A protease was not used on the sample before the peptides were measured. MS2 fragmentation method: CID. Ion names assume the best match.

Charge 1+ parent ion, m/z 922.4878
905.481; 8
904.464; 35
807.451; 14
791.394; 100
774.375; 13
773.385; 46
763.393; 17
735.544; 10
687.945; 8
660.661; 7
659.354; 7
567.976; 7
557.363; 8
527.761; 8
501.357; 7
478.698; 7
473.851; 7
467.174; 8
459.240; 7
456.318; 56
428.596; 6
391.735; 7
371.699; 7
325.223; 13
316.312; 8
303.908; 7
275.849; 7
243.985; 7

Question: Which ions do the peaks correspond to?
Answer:
456.318  y4
557.363  y5 +T
807.451  y7 +SY
467.174  b4
791.394  b7 +PKV
773.385  b7-H2O
774.375  b7-NH3
763.393  a7
904.464  parent-H2O
325.223  internal PKV

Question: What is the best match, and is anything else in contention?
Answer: DSYTPKVI [95%]

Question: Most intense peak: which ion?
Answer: m/z 791.394, ion b7, the first 7 residues (DSYTPKV), charge 1+.